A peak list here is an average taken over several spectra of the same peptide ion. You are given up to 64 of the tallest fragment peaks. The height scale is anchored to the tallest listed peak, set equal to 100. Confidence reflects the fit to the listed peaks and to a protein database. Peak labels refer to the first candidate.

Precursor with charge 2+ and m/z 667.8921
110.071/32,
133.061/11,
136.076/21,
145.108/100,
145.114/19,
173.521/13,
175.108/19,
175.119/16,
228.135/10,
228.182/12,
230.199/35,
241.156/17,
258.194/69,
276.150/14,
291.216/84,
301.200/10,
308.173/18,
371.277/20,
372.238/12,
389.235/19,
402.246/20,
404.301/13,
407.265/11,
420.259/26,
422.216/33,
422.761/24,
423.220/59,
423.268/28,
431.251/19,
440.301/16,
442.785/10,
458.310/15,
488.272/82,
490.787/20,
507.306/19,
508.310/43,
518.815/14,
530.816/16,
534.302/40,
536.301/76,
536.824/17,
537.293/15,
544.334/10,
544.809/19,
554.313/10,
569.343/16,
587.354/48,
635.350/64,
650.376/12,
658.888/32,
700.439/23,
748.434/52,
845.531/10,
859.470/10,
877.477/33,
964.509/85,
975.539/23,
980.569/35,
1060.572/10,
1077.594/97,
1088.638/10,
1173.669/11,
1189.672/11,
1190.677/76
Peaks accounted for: 291.216 = y(1) +K[iTRAQ4plex]; 420.259 = y(2) +E; 534.302 = y(3) +N; 635.350 = y(4) +T; 748.434 = y(5) +L; 877.477 = y(6) +E; 964.509 = y(7) +S; 1077.594 = y(8) +L; 258.194 = b(1) +[iTRAQ4plex]-I; 371.277 = b(2) +L; 458.310 = b(3) +S; 587.354 = b(4) +E; 700.439 = b(5) +L; 402.246 = y(2)-18; 859.470 = y(6)-18; 1060.572 = y(8)-17; 440.301 = b(3)-18; 569.343 = b(4)-18; 230.199 = a(1); 658.888 = p-18^2; 145.108 = tag ion
Interpretation: [iTRAQ4plex]-ILSELTNEK[iTRAQ4plex] [almost certain, 99%]
PTMs: an iTRAQ 4-plex tag on the N-terminus and an iTRAQ 4-plex tag on K9 | Chemical formula: C53[13C]6H103N13[15N]2O19 | Order not fixed by the main ion series: none

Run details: The origin of the sample is Plasmodium falciparum. Tandem mass spectra were obtained by HCD.